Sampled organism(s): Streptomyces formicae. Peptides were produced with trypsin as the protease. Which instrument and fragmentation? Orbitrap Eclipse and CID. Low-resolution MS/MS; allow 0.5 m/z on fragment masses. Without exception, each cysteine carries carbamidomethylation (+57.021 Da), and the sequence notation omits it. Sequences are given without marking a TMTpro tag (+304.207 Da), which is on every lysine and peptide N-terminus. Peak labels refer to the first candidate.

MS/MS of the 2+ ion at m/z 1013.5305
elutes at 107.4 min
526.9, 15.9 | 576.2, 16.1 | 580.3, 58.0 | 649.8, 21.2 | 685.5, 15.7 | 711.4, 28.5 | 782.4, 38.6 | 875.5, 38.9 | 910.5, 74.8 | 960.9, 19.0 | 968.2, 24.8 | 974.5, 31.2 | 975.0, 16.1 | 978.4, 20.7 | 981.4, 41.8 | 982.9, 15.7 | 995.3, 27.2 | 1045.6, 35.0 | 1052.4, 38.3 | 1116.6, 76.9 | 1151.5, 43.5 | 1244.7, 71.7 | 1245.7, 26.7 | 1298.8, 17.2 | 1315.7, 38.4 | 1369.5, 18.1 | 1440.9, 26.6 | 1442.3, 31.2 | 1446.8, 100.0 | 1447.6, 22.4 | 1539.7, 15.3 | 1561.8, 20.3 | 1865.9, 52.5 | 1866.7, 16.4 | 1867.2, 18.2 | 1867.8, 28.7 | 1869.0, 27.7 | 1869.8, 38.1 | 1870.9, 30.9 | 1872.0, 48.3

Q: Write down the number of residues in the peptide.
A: 18 residues in total.

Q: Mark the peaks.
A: {"875.5": "y9", "974.5": "y10", "1045.6": "y11", "1116.6": "y12", "1244.7": "y14", "1315.7": "y15", "1446.8": "y16", "1561.8": "y17", "580.3": "b2", "782.4": "b4", "910.5": "b6", "981.4": "b7", "1052.4": "b8", "1151.5": "b9", "1369.5": "b11", "1539.7": "b13", "711.4": "y8-NH3 or b3", "1245.7": "y14 isotope", "1447.6": "y16 isotope"}

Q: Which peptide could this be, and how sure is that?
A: CDMAGAAAVFAAVVAAAR
Reliability: 99%

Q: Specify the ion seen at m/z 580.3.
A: m/z 580.3 is identified as b2, representing the first 2 residues (CD), charge 1+.

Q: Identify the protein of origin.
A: Probable cytosol aminopeptidase (pepA, A0A291Q6F0), residues 299 to 316.

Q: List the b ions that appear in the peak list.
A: b2, b4, b6, b7, b8, b9, b11 and b13.